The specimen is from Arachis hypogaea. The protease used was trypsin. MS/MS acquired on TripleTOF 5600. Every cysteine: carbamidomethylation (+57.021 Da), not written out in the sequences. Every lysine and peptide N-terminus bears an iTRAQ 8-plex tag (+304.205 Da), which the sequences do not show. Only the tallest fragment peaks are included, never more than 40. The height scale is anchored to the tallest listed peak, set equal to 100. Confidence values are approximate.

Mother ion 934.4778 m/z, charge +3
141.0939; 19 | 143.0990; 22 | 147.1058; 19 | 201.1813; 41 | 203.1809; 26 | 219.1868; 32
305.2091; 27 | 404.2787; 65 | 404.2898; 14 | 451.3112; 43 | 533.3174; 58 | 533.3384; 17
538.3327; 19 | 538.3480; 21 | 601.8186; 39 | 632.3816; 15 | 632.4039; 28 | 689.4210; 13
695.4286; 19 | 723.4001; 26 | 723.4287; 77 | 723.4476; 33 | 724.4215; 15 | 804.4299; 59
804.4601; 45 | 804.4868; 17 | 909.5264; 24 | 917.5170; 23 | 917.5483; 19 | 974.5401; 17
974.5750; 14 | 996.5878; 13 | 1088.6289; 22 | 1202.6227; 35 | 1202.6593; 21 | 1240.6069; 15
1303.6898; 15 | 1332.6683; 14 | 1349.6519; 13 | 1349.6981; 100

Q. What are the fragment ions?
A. y_1 (451.3112); y_2 (538.3480); y_4 (723.4287); y_6 (909.5264); y_9 (1240.6069); b_1 (404.2787); b_2 (533.3174); b_3 (632.3816); b_4 (689.4210); b_5 (804.4299); b_6 (917.5170); b_7 (974.5401); b_9 (1202.6227); b_10 (1349.6981); y_5-H2O (804.4868); b_10-NH3 (1332.6683); tag ion (305.2091)

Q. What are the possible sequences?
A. VEVGDLGNNFLVDESSVGQSK
Confidence: 99%
Not ruled out: -